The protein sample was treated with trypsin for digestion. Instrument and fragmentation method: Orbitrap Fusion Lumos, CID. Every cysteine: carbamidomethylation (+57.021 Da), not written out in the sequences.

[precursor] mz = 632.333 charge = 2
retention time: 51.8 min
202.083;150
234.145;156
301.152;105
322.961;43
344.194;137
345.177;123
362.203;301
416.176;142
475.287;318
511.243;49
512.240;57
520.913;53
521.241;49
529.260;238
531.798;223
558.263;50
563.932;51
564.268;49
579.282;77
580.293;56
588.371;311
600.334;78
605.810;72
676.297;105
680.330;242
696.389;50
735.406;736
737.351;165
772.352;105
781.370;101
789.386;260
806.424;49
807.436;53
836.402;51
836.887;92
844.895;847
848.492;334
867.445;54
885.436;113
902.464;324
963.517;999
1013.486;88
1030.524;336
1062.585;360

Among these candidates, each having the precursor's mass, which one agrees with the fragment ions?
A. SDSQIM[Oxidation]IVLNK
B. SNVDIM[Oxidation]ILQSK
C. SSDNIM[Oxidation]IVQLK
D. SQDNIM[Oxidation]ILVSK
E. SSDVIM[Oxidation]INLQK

B

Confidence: 99%
Matched peaks:
ion	m/z
y8	963.52
y6	735.41
y9	1062.59
b9	1030.52
y7	848.49
b8	902.46
y4	475.29
y5	588.37
y3	362.20
b7	789.39
b5	529.26
y9^2	531.80
y2	234.15
b2	202.08
b4	416.18
y3-18	344.19
y3-17	345.18
b8-17	885.44
b3	301.15
b7-17	772.35
b6	676.30
precursor-64^2	600.33
b5-17	512.24